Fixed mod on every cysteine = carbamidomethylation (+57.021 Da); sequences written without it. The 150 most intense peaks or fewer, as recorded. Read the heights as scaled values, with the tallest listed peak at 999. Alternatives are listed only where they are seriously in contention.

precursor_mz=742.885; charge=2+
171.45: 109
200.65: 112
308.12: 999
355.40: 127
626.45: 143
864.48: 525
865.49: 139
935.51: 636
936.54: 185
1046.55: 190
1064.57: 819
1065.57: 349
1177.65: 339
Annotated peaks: 864.48 (y8), 1064.57 (y10 +EA), 1177.65 (y11 +I), 308.12 (b3 +SGY), 1046.55 (y10-H2O), 865.49 (y8 M+1), 1065.57 (y10 M+1)
Best candidate: SGYIEAGELTGFLK [good, 90%]
Modifications: none | Molecular formula: C68H105N15O22 | Theoretical neutral mass: 1483.7559 Da | Intensity explained: 72% | Bond coverage: 3 of 13 | Species: Ramazzottius varieornatus | Precursor neutral mass: 1483.755 Da | Residues the ladder does not order: S1-Y3, E5-A6, G7-K14

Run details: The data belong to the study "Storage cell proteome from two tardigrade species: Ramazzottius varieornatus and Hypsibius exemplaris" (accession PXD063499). Species listed for the study: Ramazzottius varieornatus and Hypsibius exemplaris. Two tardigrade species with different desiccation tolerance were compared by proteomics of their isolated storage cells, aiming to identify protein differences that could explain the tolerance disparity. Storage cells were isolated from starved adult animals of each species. Proteolysis was carried out with trypsin. Setup: Orbitrap Exploris 480, HCD.